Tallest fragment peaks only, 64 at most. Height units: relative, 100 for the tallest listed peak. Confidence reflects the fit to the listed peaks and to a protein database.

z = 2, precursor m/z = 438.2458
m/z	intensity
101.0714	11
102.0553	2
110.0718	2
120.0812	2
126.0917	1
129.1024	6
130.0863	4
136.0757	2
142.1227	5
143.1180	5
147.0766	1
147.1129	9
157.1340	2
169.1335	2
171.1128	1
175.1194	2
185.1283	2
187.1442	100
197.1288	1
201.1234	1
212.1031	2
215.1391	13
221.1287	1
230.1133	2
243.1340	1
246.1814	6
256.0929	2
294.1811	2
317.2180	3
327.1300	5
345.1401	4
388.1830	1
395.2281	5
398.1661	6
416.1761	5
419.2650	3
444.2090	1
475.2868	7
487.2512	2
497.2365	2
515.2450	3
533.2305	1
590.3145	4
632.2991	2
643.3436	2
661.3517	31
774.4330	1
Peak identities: 147.1129 [y1 +K], 246.1814 [y2 +V], 317.2180 [y3 +A], 475.2868 [y5 +GT], 590.3145 [y6 +D], 661.3517 [y7 +A], 774.4330 [y8 +I], 215.1391 [b2 +TI], 129.1024 [y1-H2O], 130.0863 [y1-NH3], 201.1234 [y4-NH3 2+], 643.3436 [y7-H2O], 197.1288 [b2-H2O], 187.1442 [a2], 143.1180 [int. AV-CO], 157.1340 [int. IA-CO], 171.1128 [int. AV], 185.1283 [int. IA], 212.1031 [int. GTA-H2O], 230.1133 [int. GTA], 345.1401 [int. ADGT]
Peptide: TIADGTAVK (99%)
Modifications: none | Precursor error: +1.2 ppm | Explained intensity: 74% | Cleavages seen: 7 of 8 | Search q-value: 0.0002 | Neutral mass: 874.477 Da | Residues whose order the peaks leave open: G5-T6

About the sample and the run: Proteolysis: trypsin. The spectra come from Q Exactive HF, and fragmentation was by HCD.